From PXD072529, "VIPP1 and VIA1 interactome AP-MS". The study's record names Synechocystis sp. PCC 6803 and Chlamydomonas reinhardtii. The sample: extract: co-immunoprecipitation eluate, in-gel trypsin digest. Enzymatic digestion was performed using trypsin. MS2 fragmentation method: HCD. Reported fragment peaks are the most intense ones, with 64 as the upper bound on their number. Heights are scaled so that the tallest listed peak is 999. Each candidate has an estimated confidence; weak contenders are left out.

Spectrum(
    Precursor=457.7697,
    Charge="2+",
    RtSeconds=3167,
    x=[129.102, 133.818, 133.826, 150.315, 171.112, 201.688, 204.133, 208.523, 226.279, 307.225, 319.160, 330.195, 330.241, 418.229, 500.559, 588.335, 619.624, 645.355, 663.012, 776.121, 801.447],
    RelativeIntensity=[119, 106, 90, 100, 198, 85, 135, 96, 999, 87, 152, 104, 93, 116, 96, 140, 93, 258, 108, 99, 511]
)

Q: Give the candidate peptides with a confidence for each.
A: IGVGGIVDGK
Chance of being right: 0.99
Also possible: -

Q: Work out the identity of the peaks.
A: 801.447 (y9) | 645.355 (y7) | 171.112 (b2) | 319.160 (y3) | 588.335 (y6) | 204.133 (y2) | 129.102 (y1-H2O) | 418.229 (y4)

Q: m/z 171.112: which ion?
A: The signal at m/z 171.112 corresponds to b2, namely the first 2 residues (IG), charge 1+.

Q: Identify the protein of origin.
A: Uncharacterized protein (CHLRE_16g657300v5, A8J8I3, Chlamydomonas reinhardtii), residues 259 to 268.

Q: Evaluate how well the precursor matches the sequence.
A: We calculate m/z 457.7689, so the error is +1.7 ppm.